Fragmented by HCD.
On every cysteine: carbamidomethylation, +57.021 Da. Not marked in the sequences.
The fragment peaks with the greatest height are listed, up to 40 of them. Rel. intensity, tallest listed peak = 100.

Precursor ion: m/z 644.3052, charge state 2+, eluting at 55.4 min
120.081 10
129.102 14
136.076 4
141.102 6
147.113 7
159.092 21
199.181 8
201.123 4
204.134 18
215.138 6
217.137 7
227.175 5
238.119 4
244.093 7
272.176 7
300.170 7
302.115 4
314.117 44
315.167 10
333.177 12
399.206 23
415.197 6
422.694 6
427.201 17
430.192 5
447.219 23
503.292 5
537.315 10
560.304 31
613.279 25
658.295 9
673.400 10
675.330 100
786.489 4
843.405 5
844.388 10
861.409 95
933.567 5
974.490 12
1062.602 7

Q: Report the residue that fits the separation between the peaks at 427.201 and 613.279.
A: It works out to 186.078, which fits tryptophan (W) (residue mass 186.079).

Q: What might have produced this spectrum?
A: [Gln->pyro-Glu]-QAMLWDLNEGK
Est. probability: 99%

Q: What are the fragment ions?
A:
y1-H2O 129.10
y1 147.11
immonium W 159.09
y2 204.13
int NE 244.09
int LW-CO 272.18
int LW 300.17
int WD 302.12
b3 314.12
y3-H2O 315.17
y3 333.18
a4 399.21
int LWD 415.20
y7-NH3^2 422.69
b4 427.20
y4-NH3 430.19
y4 447.22
y5 560.30
b5 613.28
y6 675.33
y7-H2O 843.41
y7-NH3 844.39
y7 861.41
y8 974.49

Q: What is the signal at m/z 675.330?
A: The m/z 675.330 peak is y6, meaning the last 6 residues (DLNEGK), charge 1+.

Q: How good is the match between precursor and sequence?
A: The calculated m/z equals 644.3055; accordingly, the error equals -0.5 ppm.